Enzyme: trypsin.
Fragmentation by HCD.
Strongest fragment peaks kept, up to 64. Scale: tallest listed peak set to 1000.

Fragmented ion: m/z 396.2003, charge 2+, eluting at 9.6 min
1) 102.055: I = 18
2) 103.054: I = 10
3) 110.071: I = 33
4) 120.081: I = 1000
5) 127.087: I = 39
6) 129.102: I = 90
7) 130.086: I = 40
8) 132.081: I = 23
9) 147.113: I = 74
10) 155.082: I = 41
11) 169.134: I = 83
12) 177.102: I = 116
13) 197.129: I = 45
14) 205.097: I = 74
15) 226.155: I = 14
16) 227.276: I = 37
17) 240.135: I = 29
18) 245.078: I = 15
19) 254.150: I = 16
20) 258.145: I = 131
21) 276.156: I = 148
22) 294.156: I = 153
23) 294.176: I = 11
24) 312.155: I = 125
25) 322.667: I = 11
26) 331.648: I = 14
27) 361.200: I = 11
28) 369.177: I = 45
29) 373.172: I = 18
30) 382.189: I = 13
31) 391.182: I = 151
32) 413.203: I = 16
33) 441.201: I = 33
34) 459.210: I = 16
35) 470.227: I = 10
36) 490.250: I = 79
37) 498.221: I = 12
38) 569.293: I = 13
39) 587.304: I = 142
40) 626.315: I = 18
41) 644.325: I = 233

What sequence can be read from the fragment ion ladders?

For the precursor at m/z 396.2003 in charge state 2+, the neutral mass is 790.386 Da.

In the y series, reading runs from the C-terminus and begins at water plus a proton (19.018):
y1 147.113: +128.095 = K
y2 276.156: +129.043 = E
y3 391.182: +115.026 = D
y4 490.250: +99.068 = V
y5 587.304: +97.054 = P
y6 644.325: +57.021 = G
Between the last y ion and the whole peptide (MH+): 147.07 = F

FGPVDEK matches; calculated mass 790.386 Da.

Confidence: 0.99
Fragment annotation:
imm(E) 102.055
imm(F) 120.081
internal-GP-CO 127.087
y1-H2O 129.102
y1-NH3 130.086
y1 147.113
internal-GP 155.082
internal-PV-CO 169.134
a2 177.102
internal-PV 197.129
b2 205.097
internal-DE 245.078
internal-GPV 254.150
y2-H2O 258.145
y2 276.156
y5++ 294.156
internal-PVD 312.155
y6++ 322.667
internal-GPVD 369.177
y3-H2O 373.172
y3 391.182
internal-PVDE 441.201
y4 490.250
y5-H2O 569.293
y5 587.304
y6-H2O 626.315
y6 644.325